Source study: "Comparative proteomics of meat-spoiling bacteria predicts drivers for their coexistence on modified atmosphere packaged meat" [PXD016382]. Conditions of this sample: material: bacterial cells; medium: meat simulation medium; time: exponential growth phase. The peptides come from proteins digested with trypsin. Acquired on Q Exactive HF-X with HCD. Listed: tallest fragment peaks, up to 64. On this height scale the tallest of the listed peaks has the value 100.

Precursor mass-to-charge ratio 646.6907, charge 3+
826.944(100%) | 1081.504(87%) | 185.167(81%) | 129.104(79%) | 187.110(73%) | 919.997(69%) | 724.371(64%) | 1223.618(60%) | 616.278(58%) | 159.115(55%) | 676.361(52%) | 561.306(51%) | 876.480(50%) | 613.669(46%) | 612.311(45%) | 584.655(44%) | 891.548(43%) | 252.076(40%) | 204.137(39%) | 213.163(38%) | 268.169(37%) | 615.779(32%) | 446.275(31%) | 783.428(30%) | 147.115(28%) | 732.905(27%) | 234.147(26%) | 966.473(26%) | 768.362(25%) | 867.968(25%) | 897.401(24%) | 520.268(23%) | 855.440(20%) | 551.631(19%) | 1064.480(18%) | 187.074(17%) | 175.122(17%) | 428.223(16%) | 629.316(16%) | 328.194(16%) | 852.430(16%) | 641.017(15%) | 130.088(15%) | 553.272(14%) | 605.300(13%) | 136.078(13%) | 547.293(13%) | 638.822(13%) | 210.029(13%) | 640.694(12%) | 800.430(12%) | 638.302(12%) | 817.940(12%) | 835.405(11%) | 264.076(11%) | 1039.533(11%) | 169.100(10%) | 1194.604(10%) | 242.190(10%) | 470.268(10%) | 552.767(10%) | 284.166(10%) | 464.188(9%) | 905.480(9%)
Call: VSVSTIKPSPSPDRGPEGK (confident)
Precursor error: +14.7 ppm; Share of listed intensity explained: 53%; Bond coverage: 11 of 18; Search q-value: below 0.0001; Observed mass: 1937.050 Da
Annotated peaks:
826.944(100%) y16++ | 1081.504(87%) none | 185.167(81%) none | 129.104(79%) y1-H2O | 187.110(73%) b2 | 919.997(69%) y18++ | 724.371(64%) none | 1223.618(60%) y12 | 616.278(58%) none | 159.115(55%) a2 | 676.361(52%) y13++ | 561.306(51%) none | 876.480(50%) y17++ | 613.669(46%) y18+++ | 612.311(45%) y12++ | 584.655(44%) y17+++ | 891.548(43%) none | 252.076(40%) none | 204.137(39%) y2 | 213.163(38%) none | 268.169(37%) b3-H2O | 615.779(32%) none | 446.275(31%) none | 783.428(30%) y15++ | 147.115(28%) y1 | 732.905(27%) y14++ | 234.147(26%) none | 966.473(26%) none | 768.362(25%) none | 867.968(25%) b17++ | 897.401(24%) none | 520.268(23%) y10++ | 855.440(20%) y8 | 551.631(19%) y16+++ | 1064.480(18%) none | 187.074(17%) int(EG) | 175.122(17%) none | 428.223(16%) y8++ | 629.316(16%) none | 328.194(16%) none | 852.430(16%) none | 641.017(15%) precursor-NH3+++ | 130.088(15%) y1-NH3 | 553.272(14%) none | 605.300(13%) none | 136.078(13%) none | 547.293(13%) none | 638.822(13%) none | 210.029(13%) none | 640.694(12%) none | 800.430(12%) none | 638.302(12%) none | 817.940(12%) y16-H2O++ | 835.405(11%) none | 264.076(11%) none | 1039.533(11%) y10 | 169.100(10%) b2-H2O | 1194.604(10%) none | 242.190(10%) int(IK) | 470.268(10%) none | 552.767(10%) none | 284.166(10%) none | 464.188(9%) none | 905.480(9%) none
Apparently also in the isolation window: VLDNQYGGNVSK (2+, m/z 647.34): b2 213.163, y2 234.147, b3 328.194, y6 561.306, y7 724.371, y8 852.430, y9 966.473, y10 1081.504